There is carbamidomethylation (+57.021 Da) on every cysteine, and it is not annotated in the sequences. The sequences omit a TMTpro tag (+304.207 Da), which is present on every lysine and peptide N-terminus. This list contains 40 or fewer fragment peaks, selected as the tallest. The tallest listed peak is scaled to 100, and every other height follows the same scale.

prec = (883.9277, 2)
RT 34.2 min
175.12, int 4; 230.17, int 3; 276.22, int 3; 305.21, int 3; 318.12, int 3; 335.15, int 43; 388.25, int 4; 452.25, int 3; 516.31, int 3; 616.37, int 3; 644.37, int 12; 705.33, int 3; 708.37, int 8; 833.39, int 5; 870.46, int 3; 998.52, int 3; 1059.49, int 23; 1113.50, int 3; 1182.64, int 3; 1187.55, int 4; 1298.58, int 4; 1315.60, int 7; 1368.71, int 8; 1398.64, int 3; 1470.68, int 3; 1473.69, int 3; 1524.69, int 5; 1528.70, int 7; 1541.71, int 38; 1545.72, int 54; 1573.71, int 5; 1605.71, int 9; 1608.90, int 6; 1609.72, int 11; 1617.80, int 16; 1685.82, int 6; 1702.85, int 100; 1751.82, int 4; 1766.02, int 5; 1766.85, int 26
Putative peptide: M[Oxidation]QQPEQALADCR
Confidence in the match: confident, 99%
Precursor error: -0.2 ppm
Backbone bonds with an ion: 7 of 11
Taxon: Rattus norvegicus
Neutral mass: 1765.841 Da
Residues whose order the peaks leave open: P4-E5, A7-D10
Ions assigned:
* 335.15 = y2
* 1766.85 = parent
* 1059.49 = y9
* 644.37 = b3-CH4SO
* 1368.71 = b10-CH4SO
* 708.37 = b3
* 1315.60 = y11
* 833.39 = y7
* 1187.55 = y10
* 1298.58 = y11-NH3
* 175.12 = y1
* 516.31 = b2-CH4SO
* 452.25 = b1
* 318.12 = y2-NH3
* 305.21 = tag ion
* 705.33 = y6
* 870.46 = b5-CH4SO
* 1182.64 = b8-CH4SO
* 998.52 = b6-CH4SO

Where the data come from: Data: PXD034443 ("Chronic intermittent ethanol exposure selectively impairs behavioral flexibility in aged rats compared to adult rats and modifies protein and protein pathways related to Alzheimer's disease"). This sample is of Rattus norvegicus origin. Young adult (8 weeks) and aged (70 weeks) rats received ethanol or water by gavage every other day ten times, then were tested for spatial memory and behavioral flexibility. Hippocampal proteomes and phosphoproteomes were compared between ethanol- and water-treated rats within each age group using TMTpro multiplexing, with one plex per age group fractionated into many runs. The sample: material: hippocampus; time: aged (70 weeks old at start); tmt mix: ethanol gavage and water gavage rats; fraction: 10. The protein sample was treated with trypsin for digestion. Instrument for these spectra: Q Exactive HF.